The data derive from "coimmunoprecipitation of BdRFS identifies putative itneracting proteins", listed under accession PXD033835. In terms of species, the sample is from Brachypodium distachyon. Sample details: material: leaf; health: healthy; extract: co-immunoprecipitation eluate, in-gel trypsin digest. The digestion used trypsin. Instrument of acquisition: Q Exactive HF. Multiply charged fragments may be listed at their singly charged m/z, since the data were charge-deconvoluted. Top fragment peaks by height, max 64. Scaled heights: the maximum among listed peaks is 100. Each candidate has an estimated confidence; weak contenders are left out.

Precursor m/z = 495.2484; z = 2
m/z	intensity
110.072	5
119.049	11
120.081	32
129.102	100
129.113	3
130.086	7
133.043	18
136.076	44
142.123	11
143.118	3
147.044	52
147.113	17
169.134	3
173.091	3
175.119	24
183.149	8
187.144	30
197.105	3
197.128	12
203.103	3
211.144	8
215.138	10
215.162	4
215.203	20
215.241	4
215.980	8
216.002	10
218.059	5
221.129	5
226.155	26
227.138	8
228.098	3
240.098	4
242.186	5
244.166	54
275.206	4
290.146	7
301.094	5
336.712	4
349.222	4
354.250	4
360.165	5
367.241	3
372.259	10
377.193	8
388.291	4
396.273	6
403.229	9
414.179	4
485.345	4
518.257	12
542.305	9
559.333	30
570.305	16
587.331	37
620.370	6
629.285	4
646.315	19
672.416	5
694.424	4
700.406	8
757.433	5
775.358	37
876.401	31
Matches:
#1 ITEQDIDR (0.99)
Formula: C40H68N12O17; Calculated monoisotopic mass: 988.4825 Da; Mass error: -0.3 ppm; Protein: Fibronectin type III-like domain-containing protein (LOC100826449, I1IF60); Residues: 345-352; Neutral mass: 988.482 Da; Residues the ladder does not order: none
Fragment annotation:
110.072	5	n/a
119.049	11	n/a
120.081	32	n/a
129.102	100	n/a
129.113	3	immonium R
130.086	7	n/a
133.043	18	n/a
136.076	44	n/a
142.123	11	n/a
143.118	3	n/a
147.044	52	n/a
147.113	17	n/a
169.134	3	n/a
173.091	3	n/a
175.119	24	y1
183.149	8	n/a
187.144	30	a2
197.105	3	n/a
197.128	12	b2-H2O
203.103	3	n/a
211.144	8	n/a
215.138	10	b2
215.162	4	n/a
215.203	20	n/a
215.241	4	n/a
215.980	8	n/a
216.002	10	n/a
218.059	5	n/a
221.129	5	n/a
226.155	26	n/a
227.138	8	n/a
228.098	3	n/a
240.098	4	n/a
242.186	5	n/a
244.166	54	n/a
275.206	4	n/a
290.146	7	y2
301.094	5	n/a
336.712	4	n/a
349.222	4	n/a
354.250	4	n/a
360.165	5	n/a
367.241	3	n/a
372.259	10	n/a
377.193	8	n/a
388.291	4	n/a
396.273	6	n/a
403.229	9	y3
414.179	4	n/a
485.345	4	n/a
518.257	12	y4
542.305	9	n/a
559.333	30	n/a
570.305	16	n/a
587.331	37	n/a
620.370	6	n/a
629.285	4	y5-NH3
646.315	19	y5
672.416	5	n/a
694.424	4	n/a
700.406	8	n/a
757.433	5	n/a
775.358	37	y6
876.401	31	y7